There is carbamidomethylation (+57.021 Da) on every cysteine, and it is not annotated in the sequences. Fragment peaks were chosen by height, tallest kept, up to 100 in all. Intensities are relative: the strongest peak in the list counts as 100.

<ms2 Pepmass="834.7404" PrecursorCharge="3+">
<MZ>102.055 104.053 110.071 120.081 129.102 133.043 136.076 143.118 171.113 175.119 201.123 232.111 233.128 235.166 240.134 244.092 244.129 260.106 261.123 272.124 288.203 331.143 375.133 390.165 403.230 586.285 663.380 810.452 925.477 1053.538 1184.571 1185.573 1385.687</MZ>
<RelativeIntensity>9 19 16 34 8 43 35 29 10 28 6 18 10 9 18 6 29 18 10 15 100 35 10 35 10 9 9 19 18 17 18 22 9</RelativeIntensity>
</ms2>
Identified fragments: 175.119 y1, 288.203 y2, 403.230 y3, 663.380 y5, 810.452 y6, 925.477 y7, 1053.538 y8, 1184.571 y9, 171.113 b2, 331.143 b3, 143.118 a2, 201.123 internal TV, 232.111 internal CV-CO, 233.128 internal PY-CO, 244.092 internal QD, 260.106 internal CV, 261.123 internal PY, 375.133 internal MQD, 390.165 internal PYE, 102.055 immonium E, 104.053 immonium M, 120.081 immonium F, 133.043 immonium C(cam), 136.076 immonium Y, 1185.573 y9 13C
Call: GICVADPYEITVMQDFFIDLR
Chance of being right: 0.99
Modified residues: only the fixed ones; Calculated mass: 2501.1971 Da; Error: +0.9 ppm; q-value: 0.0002; Protein match: Complement C3 (C3, P01026); Protein positions: 814-834; Species: Rattus norvegicus

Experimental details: The sample was sourced from Rattus norvegicus. Cleaved with trypsin.